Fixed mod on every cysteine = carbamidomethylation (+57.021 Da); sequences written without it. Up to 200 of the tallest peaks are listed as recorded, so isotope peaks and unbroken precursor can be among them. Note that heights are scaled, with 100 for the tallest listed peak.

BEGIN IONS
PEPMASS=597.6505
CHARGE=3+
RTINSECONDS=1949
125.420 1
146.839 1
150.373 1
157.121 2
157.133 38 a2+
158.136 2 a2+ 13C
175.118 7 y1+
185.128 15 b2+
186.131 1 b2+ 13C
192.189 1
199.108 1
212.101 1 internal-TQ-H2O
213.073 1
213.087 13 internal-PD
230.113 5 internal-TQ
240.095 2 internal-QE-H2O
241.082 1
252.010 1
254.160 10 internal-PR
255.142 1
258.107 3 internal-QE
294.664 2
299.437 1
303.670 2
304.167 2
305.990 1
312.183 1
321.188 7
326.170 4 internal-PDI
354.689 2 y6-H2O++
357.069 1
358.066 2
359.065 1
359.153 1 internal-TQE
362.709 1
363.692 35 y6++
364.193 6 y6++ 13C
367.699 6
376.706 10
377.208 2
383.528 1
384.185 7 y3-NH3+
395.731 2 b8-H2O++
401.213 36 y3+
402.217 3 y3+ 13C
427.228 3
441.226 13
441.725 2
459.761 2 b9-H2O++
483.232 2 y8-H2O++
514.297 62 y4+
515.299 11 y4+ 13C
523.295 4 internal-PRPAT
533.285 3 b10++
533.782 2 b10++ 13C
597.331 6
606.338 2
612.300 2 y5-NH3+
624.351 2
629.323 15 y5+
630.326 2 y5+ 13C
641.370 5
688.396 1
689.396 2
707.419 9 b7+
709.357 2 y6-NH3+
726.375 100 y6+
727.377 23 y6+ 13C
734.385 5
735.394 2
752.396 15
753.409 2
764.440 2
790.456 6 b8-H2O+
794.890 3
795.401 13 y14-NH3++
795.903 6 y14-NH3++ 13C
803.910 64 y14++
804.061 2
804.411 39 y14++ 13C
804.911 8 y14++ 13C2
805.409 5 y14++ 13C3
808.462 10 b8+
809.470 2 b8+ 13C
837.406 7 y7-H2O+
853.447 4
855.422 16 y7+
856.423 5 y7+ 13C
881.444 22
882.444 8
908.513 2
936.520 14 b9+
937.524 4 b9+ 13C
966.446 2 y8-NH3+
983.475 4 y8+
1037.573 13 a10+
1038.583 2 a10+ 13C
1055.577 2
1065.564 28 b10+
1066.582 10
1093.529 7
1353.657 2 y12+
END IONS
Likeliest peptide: ALPRPATTQEPDIPER
Certainty: 99%
Formula: C77H127N23O26; Error: -1.4 ppm; Bonds covered: 10 of 15; Protein: Syndecan-3 (SDC3, O75056); Protein's organism: Homo sapiens; Residues the ladder does not order: A1-L2, P3-R4, P5-T7, P14-E15

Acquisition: The material is from Homo sapiens. Proteolysis was carried out with trypsin. Tandem mass spectra were obtained by HCD.